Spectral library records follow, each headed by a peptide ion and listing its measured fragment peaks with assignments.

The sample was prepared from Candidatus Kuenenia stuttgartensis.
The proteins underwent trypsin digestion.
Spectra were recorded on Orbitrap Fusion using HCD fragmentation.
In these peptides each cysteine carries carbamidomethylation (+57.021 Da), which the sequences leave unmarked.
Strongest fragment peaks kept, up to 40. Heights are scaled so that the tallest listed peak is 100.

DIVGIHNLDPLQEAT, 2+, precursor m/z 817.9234
120.066 7 y1
160.044 18
173.093 10 y2-18
173.470 9
176.021 20
178.054 100
183.150 6
201.124 14 a2
210.026 60
229.119 10 b2
258.110 17 int QE
258.146 11
260.042 25
262.058 7
278.053 8
284.126 17
302.136 7 y3-18
329.147 7 int QEA
339.204 20 int PLQ
385.210 9 b4
396.046 9
430.195 7 y4-18
447.226 7
468.247 13 int PLQE
480.222 12 int HNLD
537.785 14 b10^2+
539.286 6 int PLQEA
539.322 12
635.356 10 b6
650.328 10
722.879 13 b13^2+
749.397 21 b7
777.394 8
862.482 18 b8
959.495 8 b9-18
977.510 92 b9
1074.562 8 b10
1159.653 6 a11
1187.647 45 b11
1315.707 13 b12
Confidence: confident, 99%